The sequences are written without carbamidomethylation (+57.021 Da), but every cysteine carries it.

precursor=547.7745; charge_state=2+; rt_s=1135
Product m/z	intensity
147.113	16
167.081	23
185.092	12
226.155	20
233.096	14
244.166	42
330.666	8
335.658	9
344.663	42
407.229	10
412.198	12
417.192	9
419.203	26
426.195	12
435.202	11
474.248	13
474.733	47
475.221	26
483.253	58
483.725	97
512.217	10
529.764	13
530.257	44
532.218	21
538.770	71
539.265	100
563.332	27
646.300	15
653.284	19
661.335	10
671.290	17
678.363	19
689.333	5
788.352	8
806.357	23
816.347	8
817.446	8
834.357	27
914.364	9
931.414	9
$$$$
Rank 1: EMRDRYPK
Reliability: near certain
Modified residues: none
Chemical formula: C46H75N15O14S
Intensity explained: 57%
Bonds covered: 6 of 7
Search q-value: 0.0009
Taxon: Equus caballus
Annotation: 147.113 [y1], 244.166 [y2], 407.229 [y3], 563.332 [y4], 678.363 [y5], 483.253 [y7^2], 417.192 [b3], 532.218 [b4], 344.663 [b5^2], 426.195 [b6^2], 226.155 [y2-H2O], 661.335 [y5-NH3], 474.248 [y7-H2O^2], 671.290 [b5-NH3], 335.658 [b5-H2O^2], 834.357 [b6-NH3], 931.414 [b7-NH3], 233.096 [a2], 538.770 [precursor-H2O^2], 539.265 [precursor-NH3^2], 435.202 [internal-DRY]

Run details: Sampled organism(s): Equus caballus. The protease used was trypsin. Acquired with HCD fragmentation.